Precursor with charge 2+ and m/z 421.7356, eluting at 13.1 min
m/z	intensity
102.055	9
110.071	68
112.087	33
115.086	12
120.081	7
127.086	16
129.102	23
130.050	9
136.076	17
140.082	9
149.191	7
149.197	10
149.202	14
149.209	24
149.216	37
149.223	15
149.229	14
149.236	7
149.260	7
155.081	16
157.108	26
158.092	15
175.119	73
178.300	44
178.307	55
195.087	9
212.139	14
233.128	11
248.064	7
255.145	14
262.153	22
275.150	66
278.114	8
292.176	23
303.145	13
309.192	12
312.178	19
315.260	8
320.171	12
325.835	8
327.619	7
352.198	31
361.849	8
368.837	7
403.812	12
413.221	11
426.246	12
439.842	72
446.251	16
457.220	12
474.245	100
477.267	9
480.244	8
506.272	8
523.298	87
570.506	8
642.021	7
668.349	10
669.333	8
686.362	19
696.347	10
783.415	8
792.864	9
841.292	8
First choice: RYPGPPR (confidence 99%)
Modifications: none; Mass error: +0.9 ppm; Backbone bonds with an ion: 5 of 6; Protein: RRM domain-containing protein (O3P69_016372, A0AAW0TDX0); Location: 258-264
Peak assignments:
- b4, 474.25
- y5, 523.30
- y1, 175.12
- immonium R-NH3, 112.09
- y3-NH3, 352.20
- y1-H2O, 157.11
- a2, 292.18
- y5^2+, 262.15
- y6, 686.36
- immonium Y, 136.08
- a4, 446.25
- y1-NH3, 158.09
- y2-NH3, 255.15
- b2-NH3, 303.15
- y4, 426.25
- b2, 320.17
- b4-NH3, 457.22
- prec-NH3^2+, 413.22
- b6, 668.35
- y5-NH3, 506.27
- y6-NH3, 669.33

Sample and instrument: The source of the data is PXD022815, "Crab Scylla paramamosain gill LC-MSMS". This sample is of Scylla paramamosain origin. The proteins had been digested by trypsin. Tandem mass spectra were obtained on Orbitrap Fusion Lumos by means of HCD fragmentation.